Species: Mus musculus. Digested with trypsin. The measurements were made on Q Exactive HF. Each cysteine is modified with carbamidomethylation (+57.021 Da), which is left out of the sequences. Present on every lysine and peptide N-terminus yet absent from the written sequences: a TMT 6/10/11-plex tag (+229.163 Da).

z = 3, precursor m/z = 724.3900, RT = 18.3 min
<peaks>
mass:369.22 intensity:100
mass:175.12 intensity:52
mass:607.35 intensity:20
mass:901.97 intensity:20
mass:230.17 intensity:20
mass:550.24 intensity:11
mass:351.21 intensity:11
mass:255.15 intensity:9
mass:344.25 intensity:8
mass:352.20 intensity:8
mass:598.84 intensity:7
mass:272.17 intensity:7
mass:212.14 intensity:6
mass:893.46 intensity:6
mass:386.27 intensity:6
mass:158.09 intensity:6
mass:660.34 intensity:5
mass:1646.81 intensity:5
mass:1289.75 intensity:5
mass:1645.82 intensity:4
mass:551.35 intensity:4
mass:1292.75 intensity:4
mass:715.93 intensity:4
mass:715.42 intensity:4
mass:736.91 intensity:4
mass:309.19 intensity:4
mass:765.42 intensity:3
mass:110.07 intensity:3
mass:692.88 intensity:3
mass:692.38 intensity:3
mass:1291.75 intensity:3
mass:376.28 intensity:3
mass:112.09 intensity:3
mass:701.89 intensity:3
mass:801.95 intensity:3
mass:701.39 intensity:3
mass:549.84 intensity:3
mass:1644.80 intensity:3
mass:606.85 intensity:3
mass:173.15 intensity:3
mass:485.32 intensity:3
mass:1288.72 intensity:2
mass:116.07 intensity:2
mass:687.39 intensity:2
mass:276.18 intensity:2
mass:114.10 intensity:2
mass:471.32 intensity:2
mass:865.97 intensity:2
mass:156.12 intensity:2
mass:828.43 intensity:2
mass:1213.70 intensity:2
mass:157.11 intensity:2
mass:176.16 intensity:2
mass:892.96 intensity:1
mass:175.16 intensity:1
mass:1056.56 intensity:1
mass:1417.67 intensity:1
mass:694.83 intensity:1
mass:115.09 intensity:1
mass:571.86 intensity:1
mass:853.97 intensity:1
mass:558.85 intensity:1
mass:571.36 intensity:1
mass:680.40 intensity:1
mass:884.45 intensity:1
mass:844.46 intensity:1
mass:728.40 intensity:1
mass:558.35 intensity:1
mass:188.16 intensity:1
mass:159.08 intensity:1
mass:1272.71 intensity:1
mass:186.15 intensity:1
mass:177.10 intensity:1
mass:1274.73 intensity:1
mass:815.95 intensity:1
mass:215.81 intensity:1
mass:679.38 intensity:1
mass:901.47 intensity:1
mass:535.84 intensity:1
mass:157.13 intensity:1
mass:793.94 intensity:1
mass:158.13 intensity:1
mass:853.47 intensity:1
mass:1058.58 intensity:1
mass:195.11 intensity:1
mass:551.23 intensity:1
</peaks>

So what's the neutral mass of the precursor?
The value is 2170.148 Da, the product of (m/z − 1.00728) and 3.

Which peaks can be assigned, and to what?
imm. R-NH3 at 112.09, y1-H2O at 157.11, y1-NH3 at 158.09, int. SA at 159.08, y1 at 175.12, int. PP at 195.11, intact tag at 230.17, y2-NH3 at 255.15, y2 at 272.17, y3-H2O at 351.21, y3-NH3 at 352.20, y3 at 369.22, b1 at 386.27, b4^2+ at 485.32, b5^2+ at 549.84, b6-NH3^2+ at 598.84, b6^2+ at 607.35, b8-H2O^2+ at 692.38, b8-NH3^2+ at 692.88, b8^2+ at 701.39, b8^2+ M+1 at 701.89, b9-NH3^2+ at 728.40, b9^2+ at 736.91, b10^2+ at 765.42, b11^2+ at 815.95, int. PKEED at 828.43, b12^2+ at 844.46, b13-H2O^2+ at 892.96, b13^2+ at 901.97, b6 at 1213.70

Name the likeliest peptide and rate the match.
- RPKEEDTSAGTGDPPR (very high)

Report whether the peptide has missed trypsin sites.
Cleavage was missed after K3, for a total of 1.

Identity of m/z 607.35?
m/z 607.35 is due to b6^2+, that is, the first 6 residues (RPKEED), charge 2+.

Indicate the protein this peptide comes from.
Ubiquitin carboxyl-terminal hydrolase 5 (Usp5, P56399), residues 78 to 93.

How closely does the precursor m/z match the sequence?
The calculated m/z equals 724.3867; accordingly, the error equals +4.5 ppm.